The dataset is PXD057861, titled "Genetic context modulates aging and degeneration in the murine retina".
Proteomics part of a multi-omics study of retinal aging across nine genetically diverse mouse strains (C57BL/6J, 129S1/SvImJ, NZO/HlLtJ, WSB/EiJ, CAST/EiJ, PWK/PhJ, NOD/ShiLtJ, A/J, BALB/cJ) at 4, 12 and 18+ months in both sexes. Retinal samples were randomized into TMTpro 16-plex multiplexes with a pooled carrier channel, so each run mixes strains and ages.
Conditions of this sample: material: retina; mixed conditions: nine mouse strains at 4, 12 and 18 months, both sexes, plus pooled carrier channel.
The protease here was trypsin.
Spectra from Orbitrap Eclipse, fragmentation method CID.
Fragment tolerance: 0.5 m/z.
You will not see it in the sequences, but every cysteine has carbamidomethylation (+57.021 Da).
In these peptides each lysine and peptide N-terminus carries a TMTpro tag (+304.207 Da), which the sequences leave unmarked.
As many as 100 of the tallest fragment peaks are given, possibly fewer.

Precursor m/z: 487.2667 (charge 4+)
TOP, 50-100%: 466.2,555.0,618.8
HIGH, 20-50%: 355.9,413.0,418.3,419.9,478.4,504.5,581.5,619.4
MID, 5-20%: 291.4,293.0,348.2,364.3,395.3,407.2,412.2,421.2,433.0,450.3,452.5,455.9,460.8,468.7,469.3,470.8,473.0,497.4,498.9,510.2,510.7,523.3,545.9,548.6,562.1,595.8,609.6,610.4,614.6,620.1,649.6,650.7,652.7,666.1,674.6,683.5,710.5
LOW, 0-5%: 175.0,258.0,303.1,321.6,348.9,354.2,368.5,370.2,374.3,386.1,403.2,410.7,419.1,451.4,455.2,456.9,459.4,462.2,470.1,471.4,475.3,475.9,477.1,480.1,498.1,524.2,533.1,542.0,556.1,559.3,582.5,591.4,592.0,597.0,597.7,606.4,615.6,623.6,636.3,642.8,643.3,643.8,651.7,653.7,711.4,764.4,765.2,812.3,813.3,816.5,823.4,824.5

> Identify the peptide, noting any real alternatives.
IYEQDEEKQR - 0.99

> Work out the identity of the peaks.
y6²⁺ = 555.0; y7²⁺ = 618.8; b1 = 418.3; b3²⁺ = 355.9; b2 = 581.5; y5²⁺ = 497.4; y4²⁺ = 433.0; b3 = 710.5; y8²⁺ = 683.5; y8-H2O²⁺ = 674.6; b3 M+1 = 711.4; b2 M+1 = 582.5; b1 M+1 = 419.1

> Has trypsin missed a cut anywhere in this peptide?
Yes, 1; the enzyme did not cut after K8.

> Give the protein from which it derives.
Glyoxalase domain-containing protein 4 (Glod4, Q9CPV4), residues 163 to 172.